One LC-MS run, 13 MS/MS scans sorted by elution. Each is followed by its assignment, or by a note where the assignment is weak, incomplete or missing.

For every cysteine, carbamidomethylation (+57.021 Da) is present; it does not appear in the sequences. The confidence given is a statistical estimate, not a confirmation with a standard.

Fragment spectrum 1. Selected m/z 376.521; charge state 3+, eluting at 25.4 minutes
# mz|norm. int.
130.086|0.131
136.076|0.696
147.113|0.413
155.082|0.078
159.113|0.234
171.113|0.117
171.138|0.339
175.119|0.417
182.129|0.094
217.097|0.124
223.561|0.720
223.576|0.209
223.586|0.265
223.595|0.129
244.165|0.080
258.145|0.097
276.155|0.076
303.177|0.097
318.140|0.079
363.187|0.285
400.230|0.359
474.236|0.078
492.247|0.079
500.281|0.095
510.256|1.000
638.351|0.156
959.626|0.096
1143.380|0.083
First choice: unknown

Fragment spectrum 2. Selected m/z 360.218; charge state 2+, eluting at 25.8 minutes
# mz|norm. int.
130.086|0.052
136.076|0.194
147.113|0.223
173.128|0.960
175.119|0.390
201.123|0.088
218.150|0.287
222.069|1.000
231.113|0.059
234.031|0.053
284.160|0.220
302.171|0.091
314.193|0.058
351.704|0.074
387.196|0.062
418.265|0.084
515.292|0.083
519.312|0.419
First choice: TVTSLAK [70%]
Annotated peaks:
m/z 130.09: y1-NH3
m/z 147.11: y1
m/z 173.13: a2
m/z 201.12: b2
m/z 218.15: y2
m/z 284.16: b3-H2O
m/z 302.17: b3
m/z 351.70: precursor-NH3²⁺
m/z 418.27: y4
m/z 519.31: y5

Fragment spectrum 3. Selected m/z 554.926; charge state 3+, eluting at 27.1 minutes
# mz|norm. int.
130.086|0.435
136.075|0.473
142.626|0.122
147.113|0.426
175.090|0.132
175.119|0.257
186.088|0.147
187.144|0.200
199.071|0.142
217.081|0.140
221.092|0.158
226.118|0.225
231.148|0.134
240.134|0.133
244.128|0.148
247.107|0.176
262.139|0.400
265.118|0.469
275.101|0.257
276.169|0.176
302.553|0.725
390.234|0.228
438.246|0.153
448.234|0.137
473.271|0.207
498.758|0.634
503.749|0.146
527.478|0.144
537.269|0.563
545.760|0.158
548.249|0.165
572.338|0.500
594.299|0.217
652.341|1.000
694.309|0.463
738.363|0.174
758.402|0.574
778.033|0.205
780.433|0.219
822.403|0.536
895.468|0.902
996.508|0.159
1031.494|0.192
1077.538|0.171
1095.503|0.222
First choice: FKEYGSEGEVM[Oxidation]KDK [90%]
Molecular formula: C72H111N17O26S
Bonds covered: 7 of 13
Annotated peaks:
m/z 130.09: y1-NH3
m/z 136.08: immonium Y
m/z 147.11: y1
m/z 244.13: y2-H2O
m/z 262.14: y2
m/z 276.17: b2
m/z 390.23: y3
m/z 473.27: y4-CH4SO
m/z 537.27: y4
m/z 548.25: y10²⁺
m/z 572.34: y5-CH4SO
m/z 694.31: y12²⁺
m/z 758.40: y7-CH4SO
m/z 822.40: y7
m/z 1031.49: y10-CH4SO
m/z 1095.50: y10

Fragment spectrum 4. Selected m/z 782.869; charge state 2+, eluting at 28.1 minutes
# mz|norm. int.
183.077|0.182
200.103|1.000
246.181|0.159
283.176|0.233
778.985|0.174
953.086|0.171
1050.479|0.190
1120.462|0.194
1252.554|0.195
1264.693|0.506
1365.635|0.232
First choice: AQLSDSTKDEEDVK [90%]
Molecular formula: C63H105N17O29
Bonds covered: 3 of 13
Annotated peaks:
m/z 183.08: b2-NH3
m/z 200.10: b2
m/z 246.18: y2
m/z 1252.55: y11
m/z 1365.64: y12

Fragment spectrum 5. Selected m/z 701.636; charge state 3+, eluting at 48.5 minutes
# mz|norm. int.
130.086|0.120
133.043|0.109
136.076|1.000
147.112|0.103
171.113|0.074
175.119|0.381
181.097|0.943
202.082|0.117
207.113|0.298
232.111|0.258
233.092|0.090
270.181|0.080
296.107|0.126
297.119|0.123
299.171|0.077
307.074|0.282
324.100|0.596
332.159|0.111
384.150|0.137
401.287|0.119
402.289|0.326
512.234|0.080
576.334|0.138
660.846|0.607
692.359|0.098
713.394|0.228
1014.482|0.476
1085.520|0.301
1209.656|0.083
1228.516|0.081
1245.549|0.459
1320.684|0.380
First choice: YCVSNSFCAGEDHATGTVK [90%]
Molecular formula: C87H131N25O32S2
Bonds covered: 7 of 18
Annotated peaks:
m/z 130.09: y1-NH3
m/z 133.04: immonium C(cam)
m/z 136.08: immonium Y
m/z 147.11: y1
m/z 202.08: internal SN
m/z 296.11: a2
m/z 324.10: b2
m/z 576.33: y6
m/z 713.39: y7
m/z 1014.48: y10
m/z 1085.52: y11
m/z 1228.52: y12-NH3
m/z 1245.55: y12

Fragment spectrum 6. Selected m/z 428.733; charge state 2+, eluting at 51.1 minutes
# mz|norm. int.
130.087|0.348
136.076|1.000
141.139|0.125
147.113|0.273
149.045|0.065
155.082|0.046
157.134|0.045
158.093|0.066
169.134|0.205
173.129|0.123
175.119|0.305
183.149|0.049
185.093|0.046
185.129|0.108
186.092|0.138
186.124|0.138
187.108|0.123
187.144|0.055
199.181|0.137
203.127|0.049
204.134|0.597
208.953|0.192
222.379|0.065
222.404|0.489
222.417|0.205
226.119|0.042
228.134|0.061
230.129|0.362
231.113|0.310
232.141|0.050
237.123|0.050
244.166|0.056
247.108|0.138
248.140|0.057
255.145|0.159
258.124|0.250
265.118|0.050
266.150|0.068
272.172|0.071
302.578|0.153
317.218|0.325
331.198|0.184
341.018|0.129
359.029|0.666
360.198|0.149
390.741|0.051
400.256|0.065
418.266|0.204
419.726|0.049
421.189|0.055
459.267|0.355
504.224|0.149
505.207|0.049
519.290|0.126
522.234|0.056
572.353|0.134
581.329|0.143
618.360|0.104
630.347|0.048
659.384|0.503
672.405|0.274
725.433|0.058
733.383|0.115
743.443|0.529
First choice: QFYTLGK [95%]
Molecular formula: C41H61N9O11
Bonds covered: 5 of 6
Annotated peaks:
m/z 130.09: y1-NH3
m/z 136.08: immonium Y
m/z 147.11: y1
m/z 186.12: y2-H2O
m/z 187.11: y2-NH3
m/z 204.13: y2
m/z 248.14: a2
m/z 258.12: b2-H2O
m/z 317.22: y3
m/z 400.26: y4-H2O
m/z 418.27: y4
m/z 419.73: precursor-H2O²⁺
m/z 421.19: b3-H2O
m/z 522.23: b4-H2O
m/z 581.33: y5

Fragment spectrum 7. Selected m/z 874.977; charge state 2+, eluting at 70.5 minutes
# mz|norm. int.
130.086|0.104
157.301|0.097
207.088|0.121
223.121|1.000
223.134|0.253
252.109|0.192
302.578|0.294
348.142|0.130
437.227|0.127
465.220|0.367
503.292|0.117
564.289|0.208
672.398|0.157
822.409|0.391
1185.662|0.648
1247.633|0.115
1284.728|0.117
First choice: HNNVVPTMALGVQQLK [90%]
Molecular formula: C76H129N23O22S
Bonds covered: 4 of 15
Annotated peaks:
m/z 130.09: y1-NH3
m/z 252.11: b2
m/z 348.14: b3-H2O
m/z 437.23: a4
m/z 465.22: b4
m/z 564.29: b5
m/z 672.40: y6
m/z 1185.66: y11
m/z 1284.73: y12

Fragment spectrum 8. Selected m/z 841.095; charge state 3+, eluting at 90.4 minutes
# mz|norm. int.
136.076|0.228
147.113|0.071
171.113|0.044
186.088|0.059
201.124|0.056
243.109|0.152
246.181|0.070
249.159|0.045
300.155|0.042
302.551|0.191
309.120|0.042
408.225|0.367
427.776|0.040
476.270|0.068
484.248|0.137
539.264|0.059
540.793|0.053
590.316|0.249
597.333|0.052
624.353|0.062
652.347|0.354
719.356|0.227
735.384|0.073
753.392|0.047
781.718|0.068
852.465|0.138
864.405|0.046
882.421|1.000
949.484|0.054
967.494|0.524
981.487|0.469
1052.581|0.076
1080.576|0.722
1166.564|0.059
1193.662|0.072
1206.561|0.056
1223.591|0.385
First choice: no confident match

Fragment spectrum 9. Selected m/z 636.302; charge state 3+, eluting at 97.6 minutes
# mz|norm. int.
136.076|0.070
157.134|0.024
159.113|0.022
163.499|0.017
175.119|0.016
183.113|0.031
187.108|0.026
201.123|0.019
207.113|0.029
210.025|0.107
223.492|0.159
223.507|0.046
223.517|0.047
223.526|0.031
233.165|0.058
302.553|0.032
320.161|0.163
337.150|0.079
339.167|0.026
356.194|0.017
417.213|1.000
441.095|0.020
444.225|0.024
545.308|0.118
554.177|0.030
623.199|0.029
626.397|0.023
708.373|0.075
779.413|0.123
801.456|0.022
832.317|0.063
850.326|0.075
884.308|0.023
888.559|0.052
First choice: no confident match

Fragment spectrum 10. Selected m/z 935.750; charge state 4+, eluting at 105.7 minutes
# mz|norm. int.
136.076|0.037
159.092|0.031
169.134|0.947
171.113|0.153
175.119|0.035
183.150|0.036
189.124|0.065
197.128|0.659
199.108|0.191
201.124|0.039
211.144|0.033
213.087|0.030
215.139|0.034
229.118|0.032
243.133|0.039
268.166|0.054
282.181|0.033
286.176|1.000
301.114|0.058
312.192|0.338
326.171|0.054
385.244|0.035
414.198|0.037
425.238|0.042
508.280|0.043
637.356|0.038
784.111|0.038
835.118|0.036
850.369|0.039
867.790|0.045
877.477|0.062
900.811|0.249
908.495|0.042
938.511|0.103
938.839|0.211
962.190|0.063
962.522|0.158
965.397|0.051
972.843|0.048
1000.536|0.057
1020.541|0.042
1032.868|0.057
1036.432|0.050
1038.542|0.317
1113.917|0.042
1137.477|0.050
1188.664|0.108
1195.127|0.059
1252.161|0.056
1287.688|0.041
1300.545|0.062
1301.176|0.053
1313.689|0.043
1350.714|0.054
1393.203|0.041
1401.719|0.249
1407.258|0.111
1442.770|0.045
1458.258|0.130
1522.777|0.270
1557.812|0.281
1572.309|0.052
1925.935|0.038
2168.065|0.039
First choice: TPLPDLVTIHTPKEEEEYIRPAAVLANDIEVPVA [90%]
Molecular formula: C169H271N41O54
Bonds covered: 12 of 33
Annotated peaks:
m/z 136.08: immonium Y
m/z 171.11: a2
m/z 189.12: y2
m/z 199.11: b2
m/z 268.17: y3-H2O
m/z 286.18: y3
m/z 301.11: internal AND
m/z 312.19: b3
m/z 326.17: internal LPD
m/z 385.24: y4
m/z 414.20: internal LAND
m/z 425.24: internal PDLV
m/z 637.36: b6
m/z 867.79: b23³⁺
m/z 900.81: b24³⁺
m/z 938.51: b25³⁺
m/z 938.84: b25³⁺ iso1
m/z 962.19: b26³⁺
m/z 962.52: b26³⁺ iso1
m/z 1038.54: b28³⁺
m/z 1188.66: b11
m/z 1301.18: b23²⁺
m/z 1350.71: b24²⁺
m/z 1407.26: b25²⁺
m/z 1442.77: b26²⁺

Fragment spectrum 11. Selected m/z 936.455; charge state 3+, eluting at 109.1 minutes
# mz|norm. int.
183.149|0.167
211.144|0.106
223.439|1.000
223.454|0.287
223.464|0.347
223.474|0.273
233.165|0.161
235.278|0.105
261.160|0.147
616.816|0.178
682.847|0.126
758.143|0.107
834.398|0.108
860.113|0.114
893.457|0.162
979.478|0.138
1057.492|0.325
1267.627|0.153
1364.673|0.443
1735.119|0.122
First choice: FIFDQISTGAFSEPPLPLSMACHKN [60%]
Annotated peaks:
m/z 233.17: a2
m/z 261.16: b2
m/z 682.85: y12²⁺
m/z 834.40: b7-NH3
m/z 1057.49: y9
m/z 1267.63: y11
m/z 1364.67: y12

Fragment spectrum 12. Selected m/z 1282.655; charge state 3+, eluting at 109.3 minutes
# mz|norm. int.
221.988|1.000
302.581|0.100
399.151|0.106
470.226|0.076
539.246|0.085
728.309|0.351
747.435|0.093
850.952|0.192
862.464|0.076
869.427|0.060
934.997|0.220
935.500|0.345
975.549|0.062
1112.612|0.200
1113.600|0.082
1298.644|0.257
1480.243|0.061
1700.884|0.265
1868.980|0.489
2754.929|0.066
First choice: unassigned
A peptide near this m/z would explain some peaks: EGSITSIQAVYVPADDLTDPAPATTFAHLDATTVLSR [z=3] - y7 747.44, y8 862.46, y9 975.55, y10 1112.61, y18 1868.98

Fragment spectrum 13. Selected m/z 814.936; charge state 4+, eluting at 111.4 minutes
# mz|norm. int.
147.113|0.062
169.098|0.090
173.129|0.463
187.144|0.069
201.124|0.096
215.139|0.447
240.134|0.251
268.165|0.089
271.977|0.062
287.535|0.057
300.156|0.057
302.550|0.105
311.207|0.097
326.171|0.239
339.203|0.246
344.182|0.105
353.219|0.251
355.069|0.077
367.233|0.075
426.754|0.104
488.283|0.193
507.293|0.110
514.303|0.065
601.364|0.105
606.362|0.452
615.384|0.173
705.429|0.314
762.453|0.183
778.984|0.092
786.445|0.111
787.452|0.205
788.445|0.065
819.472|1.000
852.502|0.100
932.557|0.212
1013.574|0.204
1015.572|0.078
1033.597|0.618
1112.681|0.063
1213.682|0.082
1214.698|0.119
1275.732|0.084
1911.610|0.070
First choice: unknown

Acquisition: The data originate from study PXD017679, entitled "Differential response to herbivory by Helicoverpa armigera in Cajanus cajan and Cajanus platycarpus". The sample material stems from Cajanus cajan. Leaf proteomes of pod borer susceptible Cajanus cajan and resistant wild relative Cajanus platycarpus are compared after Helicoverpa armigera herbivory. The design likely includes control and herbivore-fed leaves at time points such as 96 h. The sample: material: leaf. Protein digestion was performed with trypsin. Analysis was carried out on Q Exactive HF.